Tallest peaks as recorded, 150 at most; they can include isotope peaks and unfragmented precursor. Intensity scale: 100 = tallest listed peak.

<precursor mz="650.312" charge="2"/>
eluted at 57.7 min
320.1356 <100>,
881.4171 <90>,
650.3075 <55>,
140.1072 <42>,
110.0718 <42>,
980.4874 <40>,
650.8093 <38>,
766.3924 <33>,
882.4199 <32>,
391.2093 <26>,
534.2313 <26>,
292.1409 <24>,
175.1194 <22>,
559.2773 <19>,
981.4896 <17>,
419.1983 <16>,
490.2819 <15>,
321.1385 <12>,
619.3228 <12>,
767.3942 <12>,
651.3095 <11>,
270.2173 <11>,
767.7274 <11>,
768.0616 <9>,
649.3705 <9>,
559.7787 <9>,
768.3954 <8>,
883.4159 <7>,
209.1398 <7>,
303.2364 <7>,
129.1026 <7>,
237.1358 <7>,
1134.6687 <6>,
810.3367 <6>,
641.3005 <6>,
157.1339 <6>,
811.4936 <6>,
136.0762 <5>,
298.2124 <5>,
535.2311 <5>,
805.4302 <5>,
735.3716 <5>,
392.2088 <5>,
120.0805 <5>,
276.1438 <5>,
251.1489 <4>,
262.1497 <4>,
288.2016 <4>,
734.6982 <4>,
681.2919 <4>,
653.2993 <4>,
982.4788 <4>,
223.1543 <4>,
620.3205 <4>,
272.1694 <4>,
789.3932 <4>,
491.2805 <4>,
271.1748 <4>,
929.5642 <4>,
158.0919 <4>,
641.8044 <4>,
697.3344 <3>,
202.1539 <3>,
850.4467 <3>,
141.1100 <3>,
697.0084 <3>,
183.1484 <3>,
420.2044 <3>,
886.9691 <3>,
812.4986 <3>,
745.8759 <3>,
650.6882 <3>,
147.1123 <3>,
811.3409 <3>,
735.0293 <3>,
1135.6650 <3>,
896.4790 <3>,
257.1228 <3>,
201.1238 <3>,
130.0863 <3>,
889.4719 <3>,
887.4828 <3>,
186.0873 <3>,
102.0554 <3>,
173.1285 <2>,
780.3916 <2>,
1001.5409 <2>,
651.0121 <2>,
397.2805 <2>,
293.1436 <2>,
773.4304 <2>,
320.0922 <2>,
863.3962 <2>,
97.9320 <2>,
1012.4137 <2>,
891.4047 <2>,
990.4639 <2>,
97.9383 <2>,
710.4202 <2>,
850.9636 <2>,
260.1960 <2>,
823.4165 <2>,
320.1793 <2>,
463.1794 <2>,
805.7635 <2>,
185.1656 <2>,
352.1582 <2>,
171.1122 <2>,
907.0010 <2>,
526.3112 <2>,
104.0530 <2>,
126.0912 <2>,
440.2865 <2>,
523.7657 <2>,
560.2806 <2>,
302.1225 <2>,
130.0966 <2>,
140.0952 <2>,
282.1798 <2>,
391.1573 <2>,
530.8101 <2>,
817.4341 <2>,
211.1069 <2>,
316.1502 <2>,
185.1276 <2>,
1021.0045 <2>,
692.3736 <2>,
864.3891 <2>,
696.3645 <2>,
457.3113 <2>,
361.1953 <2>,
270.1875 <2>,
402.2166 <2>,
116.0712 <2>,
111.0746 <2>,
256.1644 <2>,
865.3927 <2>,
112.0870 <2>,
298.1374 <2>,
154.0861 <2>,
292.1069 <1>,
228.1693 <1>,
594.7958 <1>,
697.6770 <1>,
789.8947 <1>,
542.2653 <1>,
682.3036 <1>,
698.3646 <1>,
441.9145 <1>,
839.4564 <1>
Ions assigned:
- y1+ +R, 175.1194
- y2+ +L, 288.2016
- y4+ +AM, 490.2819
- y5+ +E, 619.3228
- y6+ +F, 766.3924
- y7+ +D, 881.4171
- y8+ +V, 980.4874
- y9++ +H, 559.2773
- y10++ +A, 594.7958
- b3+ +(-17.03)-QAH, 320.1356
- b4+ +V, 419.1983
- b5+ +D, 534.2313
- b6+ +F, 681.2919
- b7+ +E, 810.3367
- b9+ +AM, 1012.4137
- y1-NH3+, 158.0919
- y2-NH3+, 271.1748
- y3-NH3+, 402.2166
- y7-H2O+, 863.3962
- y7-NH3+, 864.3891
- b3-H2O+, 302.1225
- a3+, 292.1409
- a4+, 391.2093
- a6+, 653.2993
- p-H2O++, 641.3005
- p++, 650.3075
- internal HV-CO, 209.1398
- internal HV, 237.1358
- internal DFEA, 463.1794
- imm. E, 102.0554
- imm. M, 104.0530
- imm. H, 110.0718
- imm. R-NH3, 112.0870
- imm. F, 120.0805
- imm. H M+1, 111.0746
- a3+ M+1, 293.1436
- b3+ M+1, 321.1385
- a4+ M+1, 392.2088
- b4+ M+1, 420.2044
- y4+ M+1, 491.2805
- b5+ M+1, 535.2311
- y9++ M+1, 559.7787
- y9++ M+2, 560.2806
- y5+ M+1, 620.3205
- p-H2O++ M+1, 641.8044
- p++ M+1, 650.8093
- p++ M+2, 651.3095
- y6+ M+1, 767.3942
- y6+ M+2, 768.3954
- b7+ M+1, 811.3409
- y7-NH3+ M+1, 865.3927
- y7+ M+1, 882.4199
- y7+ M+2, 883.4159
- y8+ M+1, 981.4896
Shortlist:
  (-17.03)-QAHVDFEAMLR (firm)
Modifications: cyclisation to pyroglutamate on the N-terminus
Molecular formula: C57H86N16O17S
Monoisotopic mass: 1298.6078 Da
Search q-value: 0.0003
Source protein: Splicing factor YJU2 (YJU2, Q9BW85)
Taxon: Homo sapiens
Precursor neutral mass: 1298.609 Da
Residues the ladder does not order: A8-M9

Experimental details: The sample under study is from Homo sapiens. Sample details: strain: U2OS; material: cells (histone gel bands from total extract). Proteins were proteolysed with trypsin. Fragmentation: HCD; instrument: Q Exactive HF.